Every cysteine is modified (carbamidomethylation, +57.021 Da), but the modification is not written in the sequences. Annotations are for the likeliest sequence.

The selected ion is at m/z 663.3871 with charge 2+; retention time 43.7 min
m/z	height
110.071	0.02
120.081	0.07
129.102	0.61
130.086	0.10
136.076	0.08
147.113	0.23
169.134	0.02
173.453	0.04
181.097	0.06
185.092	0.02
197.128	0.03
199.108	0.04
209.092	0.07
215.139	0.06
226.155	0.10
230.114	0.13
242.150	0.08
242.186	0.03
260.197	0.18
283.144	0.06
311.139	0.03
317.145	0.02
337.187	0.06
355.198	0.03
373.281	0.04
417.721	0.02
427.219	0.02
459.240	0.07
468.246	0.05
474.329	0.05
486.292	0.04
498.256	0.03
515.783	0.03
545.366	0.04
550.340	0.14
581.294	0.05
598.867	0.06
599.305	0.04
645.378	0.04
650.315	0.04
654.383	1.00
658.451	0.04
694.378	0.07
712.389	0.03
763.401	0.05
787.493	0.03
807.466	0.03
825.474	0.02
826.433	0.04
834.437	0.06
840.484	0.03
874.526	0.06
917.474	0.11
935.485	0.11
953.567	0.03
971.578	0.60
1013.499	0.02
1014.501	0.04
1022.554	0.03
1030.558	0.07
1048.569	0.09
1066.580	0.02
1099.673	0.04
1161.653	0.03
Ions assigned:
| m/z | ion |
|---|---|
| 147.113 | y1 +K |
| 260.197 | y2 +I |
| 373.281 | y3 +I |
| 474.329 | y4 +T |
| 545.366 | y5 +A |
| 658.451 | y6 +L |
| 787.493 | y7 +E |
| 874.526 | y8 +S |
| 971.578 | y9 +P |
| 486.292 | y9^2 |
| 1099.673 | y10 +K |
| 550.340 | y10^2 |
| 598.867 | y11^2 +P |
| 355.198 | b3 +EPK |
| 1066.580 | b10 |
| 129.102 | y1-18 |
| 130.086 | y1-17 |
| 242.186 | y2-18 |
| 953.567 | y9-18 |
| 209.092 | b2-18 |
| 337.187 | b3-18 |
| 650.315 | b6-18 |
| 763.401 | b7-18 |
| 834.437 | b8-18 |
| 417.721 | b8-18^2 |
| 935.485 | b9-18 |
| 468.246 | b9-18^2 |
| 1048.569 | b10-18 |
| 1161.653 | b11-18 |
| 199.108 | a2 |
| 654.383 | p-18^2 |
| 185.092 | int PS |
| 197.128 | int TI-18 |
| 215.139 | int TI |
| 226.155 | int PK |
| 427.219 | int PSEL |
| 498.256 | int PSELA |
| 599.305 | int PSELAT |
Putative IDs:
  EPKPSELATIIK 99%
Molecular formula: C60H104N14O19; Mass error: -0.4 ppm; Cleavages seen: 11 of 11; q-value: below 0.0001; Protein match: Manganese/zinc/iron chelate uptake transporter (MZT) family, periplasmic-binding protein (SMUL_0188, A0AA86DYA4); Protein's organism: Sulfurospirillum multivorans; Precursor neutral mass: 1324.760 Da; Stretches of unproven order: none

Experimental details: The study covers Sulfurospirillum multivorans and Sulfurospirillum cavolei NBRC 109482. Proteomics of Sulfurospirillum multivorans and Sulfurospirillum cavolei to study fermentative hydrogen production. Cells were grown on pyruvate alone (fermentation) or pyruvate with fumarate as electron acceptor (respiration), and their proteomes were compared to identify the hydrogenase and enzymes involved in fermentation. Experimental condition: material: cells; extract: crude extract, short SDS gel cleanup. Proteins were subjected to digestion with trypsin. Run on Orbitrap Fusion, fragmented with HCD.